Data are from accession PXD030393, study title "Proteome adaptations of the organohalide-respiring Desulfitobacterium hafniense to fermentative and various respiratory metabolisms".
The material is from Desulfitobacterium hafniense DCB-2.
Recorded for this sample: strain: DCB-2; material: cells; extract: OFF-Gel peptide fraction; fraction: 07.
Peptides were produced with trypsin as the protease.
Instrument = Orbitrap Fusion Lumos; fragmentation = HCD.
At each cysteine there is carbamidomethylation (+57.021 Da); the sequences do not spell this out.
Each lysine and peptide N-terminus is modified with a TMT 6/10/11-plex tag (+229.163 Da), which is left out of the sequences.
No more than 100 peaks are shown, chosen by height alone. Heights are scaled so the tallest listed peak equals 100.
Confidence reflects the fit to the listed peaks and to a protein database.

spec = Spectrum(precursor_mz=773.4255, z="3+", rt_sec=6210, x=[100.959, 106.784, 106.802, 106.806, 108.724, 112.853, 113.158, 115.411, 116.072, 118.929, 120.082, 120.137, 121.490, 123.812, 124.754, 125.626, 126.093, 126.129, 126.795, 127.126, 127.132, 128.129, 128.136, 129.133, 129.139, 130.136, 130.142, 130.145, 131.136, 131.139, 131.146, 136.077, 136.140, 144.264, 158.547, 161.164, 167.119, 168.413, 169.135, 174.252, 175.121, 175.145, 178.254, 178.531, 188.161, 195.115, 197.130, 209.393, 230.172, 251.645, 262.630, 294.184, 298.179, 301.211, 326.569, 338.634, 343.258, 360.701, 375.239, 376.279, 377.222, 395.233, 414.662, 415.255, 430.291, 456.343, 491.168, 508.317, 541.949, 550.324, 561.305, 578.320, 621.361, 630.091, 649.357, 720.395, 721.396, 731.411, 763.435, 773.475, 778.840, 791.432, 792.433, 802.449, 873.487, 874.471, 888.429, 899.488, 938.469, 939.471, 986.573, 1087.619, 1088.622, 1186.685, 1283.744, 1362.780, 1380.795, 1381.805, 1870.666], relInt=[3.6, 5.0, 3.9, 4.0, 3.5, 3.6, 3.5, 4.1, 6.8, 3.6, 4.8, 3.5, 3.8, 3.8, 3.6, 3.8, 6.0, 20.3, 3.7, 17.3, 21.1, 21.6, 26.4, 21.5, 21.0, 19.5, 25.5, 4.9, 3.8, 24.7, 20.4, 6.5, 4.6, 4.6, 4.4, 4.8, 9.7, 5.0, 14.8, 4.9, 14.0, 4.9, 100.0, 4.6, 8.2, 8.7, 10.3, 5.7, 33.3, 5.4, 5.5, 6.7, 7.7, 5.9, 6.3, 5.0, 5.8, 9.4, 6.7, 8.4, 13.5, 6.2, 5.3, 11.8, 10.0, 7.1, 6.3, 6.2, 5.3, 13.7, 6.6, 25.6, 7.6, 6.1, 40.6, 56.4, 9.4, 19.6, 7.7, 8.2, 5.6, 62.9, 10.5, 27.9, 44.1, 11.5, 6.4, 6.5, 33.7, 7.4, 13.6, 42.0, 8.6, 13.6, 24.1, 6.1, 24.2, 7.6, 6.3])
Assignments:
| m/z | ion |
|---|---|
| 175.121 | y(1) |
| 375.239 | y(3) |
| 561.305 | y(5) |
| 731.411 | y(7) |
| 802.449 | y(8) |
| 873.487 | y(9) |
| 986.573 | y(10) |
| 1087.619 | y(11) |
| 1186.685 | y(12) |
| 1283.744 | y(13) |
| 1380.795 | y(14) |
| 301.211 | b(1) |
| 415.255 | b(2) |
| 578.320 | b(3) |
| 649.357 | b(4) |
| 720.395 | b(5) |
| 791.432 | b(6) |
| 938.469 | b(7) |
| 1362.780 | y(14)-18 |
| 874.471 | b(7)-64 |
| 550.324 | a(3) |
| 621.361 | a(4) |
| 763.435 | a(6) |
| 167.119 | PP-28 internal |
| 169.135 | PV-28 internal |
| 195.115 | PP internal |
| 197.130 | PV internal |
| 294.184 | PPV internal |
| 298.179 | PVT internal |
| 395.233 | PPVT internal |
| 508.317 | PPVTI internal |
| 136.077 | imm Y |
| 230.172 | intact tag |
| 126.129 | tag reporter |
| 127.126 | tag reporter |
| 127.132 | tag reporter |
| 128.129 | tag reporter |
| 128.136 | tag reporter |
| 129.133 | tag reporter |
| 129.139 | tag reporter |
| 130.136 | tag reporter |
| 130.142 | tag reporter |
| 130.145 | tag reporter |
| 131.136 | tag reporter |
| 131.139 | tag reporter |
| 131.146 | tag reporter |
| 721.396 | b(5) iso1 |
| 792.433 | b(6) iso1 |
| 939.471 | b(7) iso1 |
| 1088.622 | y(11) iso1 |
| 1381.805 | y(14) iso1 |
First choice: ANYAAAM[+15.9949]PPVTIAAGLGELSR
Confidence in the match: 99%
Mods: oxidation on M7
Theoretical neutral mass: 2317.2303 Da
Backbone bonds with an ion: 17 of 20
Protein's organism: Desulfitobacterium hafniense
Observed mass: 2317.255 Da
Termini: one end was not made by the enzyme